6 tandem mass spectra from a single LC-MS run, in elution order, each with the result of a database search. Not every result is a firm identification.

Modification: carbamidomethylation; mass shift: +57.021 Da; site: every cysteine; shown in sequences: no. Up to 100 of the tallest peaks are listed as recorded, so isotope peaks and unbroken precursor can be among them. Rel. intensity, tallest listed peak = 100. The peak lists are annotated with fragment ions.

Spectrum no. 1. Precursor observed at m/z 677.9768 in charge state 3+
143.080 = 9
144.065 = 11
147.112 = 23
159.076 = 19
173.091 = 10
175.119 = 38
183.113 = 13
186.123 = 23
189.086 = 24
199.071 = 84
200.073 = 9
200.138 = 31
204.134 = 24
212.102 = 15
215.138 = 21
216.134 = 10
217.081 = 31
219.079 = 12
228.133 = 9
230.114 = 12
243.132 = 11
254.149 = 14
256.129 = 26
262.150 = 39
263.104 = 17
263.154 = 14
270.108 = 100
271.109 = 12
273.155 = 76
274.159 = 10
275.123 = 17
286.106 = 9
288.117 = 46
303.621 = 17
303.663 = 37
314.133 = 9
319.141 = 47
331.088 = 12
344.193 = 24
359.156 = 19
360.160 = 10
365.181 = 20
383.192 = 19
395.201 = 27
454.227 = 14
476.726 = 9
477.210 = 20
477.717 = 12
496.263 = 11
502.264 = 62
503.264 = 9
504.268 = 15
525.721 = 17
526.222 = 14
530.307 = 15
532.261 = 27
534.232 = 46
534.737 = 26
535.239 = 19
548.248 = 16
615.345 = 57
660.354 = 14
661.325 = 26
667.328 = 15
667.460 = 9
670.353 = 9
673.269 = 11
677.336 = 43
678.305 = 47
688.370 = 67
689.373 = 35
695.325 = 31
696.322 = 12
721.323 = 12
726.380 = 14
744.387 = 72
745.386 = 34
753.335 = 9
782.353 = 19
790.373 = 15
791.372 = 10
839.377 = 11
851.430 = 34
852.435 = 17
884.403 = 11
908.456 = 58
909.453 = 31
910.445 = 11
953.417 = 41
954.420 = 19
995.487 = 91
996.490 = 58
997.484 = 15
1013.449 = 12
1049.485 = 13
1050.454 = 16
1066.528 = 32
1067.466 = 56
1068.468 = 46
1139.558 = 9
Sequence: none found
Observed mass: 2030.909 Da

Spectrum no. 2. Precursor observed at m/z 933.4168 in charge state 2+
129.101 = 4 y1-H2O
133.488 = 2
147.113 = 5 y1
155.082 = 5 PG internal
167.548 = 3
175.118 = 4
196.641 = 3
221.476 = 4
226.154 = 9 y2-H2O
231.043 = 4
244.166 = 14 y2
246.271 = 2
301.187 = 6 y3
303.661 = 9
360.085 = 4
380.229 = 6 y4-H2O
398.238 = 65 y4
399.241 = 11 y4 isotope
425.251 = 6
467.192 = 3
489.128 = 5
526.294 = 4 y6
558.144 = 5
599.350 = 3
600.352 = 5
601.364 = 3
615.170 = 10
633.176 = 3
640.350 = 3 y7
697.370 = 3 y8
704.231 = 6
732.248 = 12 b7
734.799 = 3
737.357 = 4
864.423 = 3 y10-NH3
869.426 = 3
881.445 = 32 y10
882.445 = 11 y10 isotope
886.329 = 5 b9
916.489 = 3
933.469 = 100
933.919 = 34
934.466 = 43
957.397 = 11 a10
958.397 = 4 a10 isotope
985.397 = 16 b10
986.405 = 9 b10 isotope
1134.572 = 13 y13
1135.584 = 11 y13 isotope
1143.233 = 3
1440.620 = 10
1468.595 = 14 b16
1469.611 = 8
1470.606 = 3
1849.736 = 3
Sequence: M[Oxidation]EEES[Dehydrated]GAPGVPSGNGAPGPK
Estimated probability: 30%
Alternative assignments: M[Oxidation]E[Dehydrated]EESGAPGVPSGNGAPGPK (prob. 20%); M[Oxidation]EEE[Dehydrated]SGAPGVPSGNGAPGPK (prob. 20%); M[Oxidation]EE[Dehydrated]ESGAPGVPSGNGAPGPK (prob. 20%)
The fragments leave the site open.
Protein: Heterogeneous nuclear ribonucleoprotein M (HNRNPM, P52272)
Location: 18-37
Observed mass: 1864.819 Da

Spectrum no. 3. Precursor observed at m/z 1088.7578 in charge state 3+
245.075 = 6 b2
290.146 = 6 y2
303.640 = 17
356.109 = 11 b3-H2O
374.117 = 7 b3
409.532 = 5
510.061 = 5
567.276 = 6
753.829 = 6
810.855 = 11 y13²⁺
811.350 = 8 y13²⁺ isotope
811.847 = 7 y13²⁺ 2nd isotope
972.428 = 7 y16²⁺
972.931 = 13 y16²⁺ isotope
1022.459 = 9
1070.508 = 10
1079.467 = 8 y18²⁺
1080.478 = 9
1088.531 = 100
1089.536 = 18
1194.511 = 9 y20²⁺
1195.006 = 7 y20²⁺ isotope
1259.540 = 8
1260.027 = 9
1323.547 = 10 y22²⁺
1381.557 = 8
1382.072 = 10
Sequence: EDEEDEEDDDVSHVDEEDCLGVQREDR via the M+1 peak
Estimated probability: 90%
Alternative assignments: none
Modified residues: only the fixed ones
Protein: Peroxisomal membrane protein PEX14 (PEX14, O75381)
Location: 324-350
Observed mass: 3263.252 Da (M+1 peak)

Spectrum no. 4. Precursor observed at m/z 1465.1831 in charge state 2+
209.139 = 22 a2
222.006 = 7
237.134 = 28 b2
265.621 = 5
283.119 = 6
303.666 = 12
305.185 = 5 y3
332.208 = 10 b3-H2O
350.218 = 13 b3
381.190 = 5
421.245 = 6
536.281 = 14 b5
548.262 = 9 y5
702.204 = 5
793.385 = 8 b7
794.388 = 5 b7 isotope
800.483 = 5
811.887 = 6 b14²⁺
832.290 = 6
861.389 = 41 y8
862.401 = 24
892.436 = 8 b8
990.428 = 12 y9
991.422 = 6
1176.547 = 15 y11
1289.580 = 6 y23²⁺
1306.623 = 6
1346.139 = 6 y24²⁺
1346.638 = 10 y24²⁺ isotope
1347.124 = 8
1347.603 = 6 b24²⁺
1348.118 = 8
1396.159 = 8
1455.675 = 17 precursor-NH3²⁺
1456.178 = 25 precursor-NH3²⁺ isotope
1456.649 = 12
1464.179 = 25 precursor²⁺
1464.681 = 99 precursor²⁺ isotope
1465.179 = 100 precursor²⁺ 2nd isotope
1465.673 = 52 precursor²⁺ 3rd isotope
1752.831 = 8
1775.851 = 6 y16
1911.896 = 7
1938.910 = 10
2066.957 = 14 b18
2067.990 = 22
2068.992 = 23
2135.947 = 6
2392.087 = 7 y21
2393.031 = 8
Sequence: HVIADQEVMETNRVESVEPSENEASK via the M+2 peak
Estimated probability: 95%
Alternative assignments: none
Modified residues: none
Protein: Pinin (PNN, Q9H307)
Location: 398-423
Observed mass: 2928.352 Da (M+2 peak)

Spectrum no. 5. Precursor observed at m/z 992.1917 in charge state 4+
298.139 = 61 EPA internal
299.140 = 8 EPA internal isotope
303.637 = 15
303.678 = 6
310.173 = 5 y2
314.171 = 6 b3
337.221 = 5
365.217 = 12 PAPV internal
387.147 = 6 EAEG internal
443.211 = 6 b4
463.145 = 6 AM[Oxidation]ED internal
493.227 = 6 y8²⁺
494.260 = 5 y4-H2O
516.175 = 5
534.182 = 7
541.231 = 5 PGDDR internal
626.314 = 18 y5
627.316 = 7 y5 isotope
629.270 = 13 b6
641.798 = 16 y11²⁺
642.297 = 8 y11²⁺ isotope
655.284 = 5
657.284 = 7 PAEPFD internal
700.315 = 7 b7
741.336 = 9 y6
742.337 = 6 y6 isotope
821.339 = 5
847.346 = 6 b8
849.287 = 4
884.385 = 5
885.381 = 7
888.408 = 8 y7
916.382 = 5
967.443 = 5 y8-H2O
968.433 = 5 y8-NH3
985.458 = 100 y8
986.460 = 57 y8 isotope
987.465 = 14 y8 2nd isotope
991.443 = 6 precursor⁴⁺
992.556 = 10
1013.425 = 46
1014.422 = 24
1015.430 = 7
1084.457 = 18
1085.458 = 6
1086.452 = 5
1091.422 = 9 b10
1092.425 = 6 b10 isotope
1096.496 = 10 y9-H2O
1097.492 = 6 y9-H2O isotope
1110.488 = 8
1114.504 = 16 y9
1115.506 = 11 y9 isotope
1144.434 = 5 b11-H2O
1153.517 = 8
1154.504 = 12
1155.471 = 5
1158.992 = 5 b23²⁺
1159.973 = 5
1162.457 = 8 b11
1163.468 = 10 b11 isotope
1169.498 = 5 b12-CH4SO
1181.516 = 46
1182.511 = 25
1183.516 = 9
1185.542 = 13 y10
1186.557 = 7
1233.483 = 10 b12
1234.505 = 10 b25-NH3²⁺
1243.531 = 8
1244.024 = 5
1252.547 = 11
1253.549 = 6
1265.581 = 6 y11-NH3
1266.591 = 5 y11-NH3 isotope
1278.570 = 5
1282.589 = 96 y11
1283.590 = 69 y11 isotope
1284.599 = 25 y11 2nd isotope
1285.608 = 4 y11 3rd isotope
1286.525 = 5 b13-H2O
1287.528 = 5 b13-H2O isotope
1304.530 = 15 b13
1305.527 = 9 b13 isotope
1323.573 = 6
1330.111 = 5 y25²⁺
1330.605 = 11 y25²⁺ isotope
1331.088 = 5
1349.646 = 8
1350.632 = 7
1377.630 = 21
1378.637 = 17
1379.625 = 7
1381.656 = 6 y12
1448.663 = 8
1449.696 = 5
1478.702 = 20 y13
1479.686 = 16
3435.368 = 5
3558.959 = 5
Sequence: LEAEGEAM[Oxidation]EDAAAPGDDRGGTQEPAPVPAEPFDNTTYK via the M+3 peak
Estimated probability: 95%
Alternative assignments: none
Modified residues: oxidation on M8
Protein: Isoform 2 of NADH dehydrogenase [ubiquinone] flavoprotein 3, mitochondrial (NDUFV3, P56181-2)
Location: 400-437
Observed mass: 3964.738 Da (M+3 peak)

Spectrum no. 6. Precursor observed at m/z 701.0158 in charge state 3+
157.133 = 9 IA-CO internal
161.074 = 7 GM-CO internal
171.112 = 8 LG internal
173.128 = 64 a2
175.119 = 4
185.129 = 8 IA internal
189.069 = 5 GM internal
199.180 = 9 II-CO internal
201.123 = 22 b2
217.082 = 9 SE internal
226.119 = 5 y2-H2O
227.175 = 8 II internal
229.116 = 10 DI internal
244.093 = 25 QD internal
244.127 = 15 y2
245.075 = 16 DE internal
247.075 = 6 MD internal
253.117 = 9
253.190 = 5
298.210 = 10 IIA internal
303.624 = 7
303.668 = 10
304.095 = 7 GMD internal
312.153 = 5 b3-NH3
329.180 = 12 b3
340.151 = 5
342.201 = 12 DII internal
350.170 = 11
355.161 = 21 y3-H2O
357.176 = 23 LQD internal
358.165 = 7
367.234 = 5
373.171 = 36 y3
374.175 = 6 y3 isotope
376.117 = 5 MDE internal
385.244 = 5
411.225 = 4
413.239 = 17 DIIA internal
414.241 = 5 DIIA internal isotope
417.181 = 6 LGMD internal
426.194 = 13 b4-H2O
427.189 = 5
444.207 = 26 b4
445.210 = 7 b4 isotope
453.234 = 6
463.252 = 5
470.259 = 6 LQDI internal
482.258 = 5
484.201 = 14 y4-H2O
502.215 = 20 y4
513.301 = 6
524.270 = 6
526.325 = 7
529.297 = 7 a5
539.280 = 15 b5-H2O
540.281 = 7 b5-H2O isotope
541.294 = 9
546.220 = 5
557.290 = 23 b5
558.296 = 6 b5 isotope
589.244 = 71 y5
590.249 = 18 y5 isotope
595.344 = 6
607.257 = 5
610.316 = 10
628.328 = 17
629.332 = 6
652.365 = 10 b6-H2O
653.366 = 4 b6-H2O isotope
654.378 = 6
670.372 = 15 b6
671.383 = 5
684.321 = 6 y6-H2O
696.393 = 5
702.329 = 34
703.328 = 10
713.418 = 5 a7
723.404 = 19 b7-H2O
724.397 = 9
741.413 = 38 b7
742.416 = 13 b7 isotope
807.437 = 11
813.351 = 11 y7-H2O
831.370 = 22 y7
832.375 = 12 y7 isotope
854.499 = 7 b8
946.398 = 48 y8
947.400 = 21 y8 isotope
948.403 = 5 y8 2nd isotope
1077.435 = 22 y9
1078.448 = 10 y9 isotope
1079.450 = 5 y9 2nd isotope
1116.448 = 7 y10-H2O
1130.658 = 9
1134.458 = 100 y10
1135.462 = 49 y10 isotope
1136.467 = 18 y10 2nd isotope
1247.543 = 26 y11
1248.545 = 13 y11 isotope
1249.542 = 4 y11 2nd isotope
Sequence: SLQDIIAILGMDELSEED[Dehydrated]K
Estimated probability: 90%
Alternative assignments: none
Modified residues: dehydration on D18
Precursor mass error: -1.9 ppm
Observed mass: 2100.026 Da

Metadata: The study's record names Caenorhabditis elegans and Homo sapiens. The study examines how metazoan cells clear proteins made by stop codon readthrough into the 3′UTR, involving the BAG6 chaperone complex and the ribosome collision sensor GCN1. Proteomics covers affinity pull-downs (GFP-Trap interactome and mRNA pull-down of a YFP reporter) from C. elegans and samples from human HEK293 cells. Cleaved with trypsin. Measured on Q Exactive HF (HCD).